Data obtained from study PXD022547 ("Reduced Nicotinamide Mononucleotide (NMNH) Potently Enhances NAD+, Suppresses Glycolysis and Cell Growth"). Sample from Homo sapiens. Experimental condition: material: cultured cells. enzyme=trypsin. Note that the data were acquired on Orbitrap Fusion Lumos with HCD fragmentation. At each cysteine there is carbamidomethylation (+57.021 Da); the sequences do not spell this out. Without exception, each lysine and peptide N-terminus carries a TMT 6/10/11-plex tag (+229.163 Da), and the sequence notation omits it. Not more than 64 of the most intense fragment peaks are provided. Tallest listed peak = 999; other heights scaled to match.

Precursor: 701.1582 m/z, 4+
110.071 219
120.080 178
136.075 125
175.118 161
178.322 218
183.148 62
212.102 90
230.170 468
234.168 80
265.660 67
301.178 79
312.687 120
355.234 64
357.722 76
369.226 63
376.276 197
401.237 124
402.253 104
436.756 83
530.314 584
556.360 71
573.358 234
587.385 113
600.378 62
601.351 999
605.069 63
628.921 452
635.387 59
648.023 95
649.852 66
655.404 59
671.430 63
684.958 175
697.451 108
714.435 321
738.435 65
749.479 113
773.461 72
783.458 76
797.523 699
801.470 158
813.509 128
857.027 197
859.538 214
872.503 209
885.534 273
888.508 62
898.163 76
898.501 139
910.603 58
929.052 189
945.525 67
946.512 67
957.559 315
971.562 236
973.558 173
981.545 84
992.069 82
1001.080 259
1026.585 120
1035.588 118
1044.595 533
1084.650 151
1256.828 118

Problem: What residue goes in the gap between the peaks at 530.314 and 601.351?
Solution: Here the gap is 71.037, a match for alanine (A) with its residue mass of 71.037.

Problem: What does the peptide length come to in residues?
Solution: The peptide is 23 residues long.

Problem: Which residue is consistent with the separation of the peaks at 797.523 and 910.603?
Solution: Observed difference: 113.080. Matching residue: leucine or isoleucine (L/I). Residue mass: 113.084.

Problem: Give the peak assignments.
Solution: 175.118: y1, 587.385: y5, 797.523: y7, 910.603: y8, 684.958: y10^2, 749.479: y11^2, 813.509: y12^2, 857.027: y13^2, 885.534: y14^2, 929.052: y15^2, 957.559: y16^2, 1001.080: y17^2, 1044.595: y18^2, 402.253: b2, 530.314: b3, 601.351: b4, 714.435: b5, 801.470: b6, 888.508: b7, 945.525: b8, 946.512: b15^2, 992.069: y17-H2O^2, 1035.588: y18-H2O^2, 783.458: b6-H2O, 573.358: a4, 230.170: cleaved tag

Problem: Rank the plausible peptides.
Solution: {"TAQALSSGSGSQETKIPISLVLR": "confident, 99%"}
Likely interfering peptide: GVTIASGGVLPNIHPELLAKK, 4+, precursor 701.19. Ions: 376.276: y1, 671.430: b5, 872.503: b8, 1084.650: b10, 1256.828: y7